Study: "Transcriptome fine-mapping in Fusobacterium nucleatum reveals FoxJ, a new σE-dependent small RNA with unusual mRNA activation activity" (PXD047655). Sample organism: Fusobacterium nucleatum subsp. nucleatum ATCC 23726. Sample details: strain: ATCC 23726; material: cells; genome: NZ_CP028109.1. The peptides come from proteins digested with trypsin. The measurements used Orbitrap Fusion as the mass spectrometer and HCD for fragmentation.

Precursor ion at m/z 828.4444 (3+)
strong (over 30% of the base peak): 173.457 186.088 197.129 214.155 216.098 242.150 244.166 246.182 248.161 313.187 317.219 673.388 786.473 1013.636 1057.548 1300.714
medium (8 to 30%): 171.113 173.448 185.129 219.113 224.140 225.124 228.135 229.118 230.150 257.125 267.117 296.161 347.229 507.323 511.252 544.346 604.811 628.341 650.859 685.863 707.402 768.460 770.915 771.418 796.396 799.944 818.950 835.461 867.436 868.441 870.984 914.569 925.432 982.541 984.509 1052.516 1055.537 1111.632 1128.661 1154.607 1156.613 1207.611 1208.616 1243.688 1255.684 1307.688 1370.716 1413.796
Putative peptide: QLANTNTAAGQIGN[+0.9840]DVKIENIAVK (99%)
Molecular formula: C105H179N31O38
Mass error: +3.5 ppm
Matched intensity: 58%
Bond coverage: 16 of 23
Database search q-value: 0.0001
Organism: Fusobacterium nucleatum
Order not shown by the fragments: Q1-L2, N4-T7, G10-Q11, N20-I21, V23-K24
Fragment matches: 171.113: internal IG, 185.129: internal LA, 186.088: internal AN, 214.155: a_2, 216.098: internal NT, 224.140: b_2-H2O, 225.124: b_2-NH3, 228.135: internal NI, 242.150: b_2, 246.182: y_2, 257.125: internal AGQ, 296.161: b_3-NH3, 313.187: b_3, 317.219: y_3, 507.323: y_9 2+, 511.252: b_5-NH3, 544.346: y_5, 650.859: y_12 2+, 673.388: y_6, 707.402: y_13 2+, 768.460: y_7-H2O, 786.473: y_7, 796.396: b_8-H2O, 799.944: y_15 2+, 835.461: y_16 2+, 867.436: b_9-H2O, 870.984: y_17 2+, 914.569: y_8, 925.432: b_10-NH3, 1013.636: y_9, 1052.516: b_11-H2O, 1111.632: y_10-NH3, 1128.661: y_10, 1243.688: y_11, 1300.714: y_12, 1413.796: y_13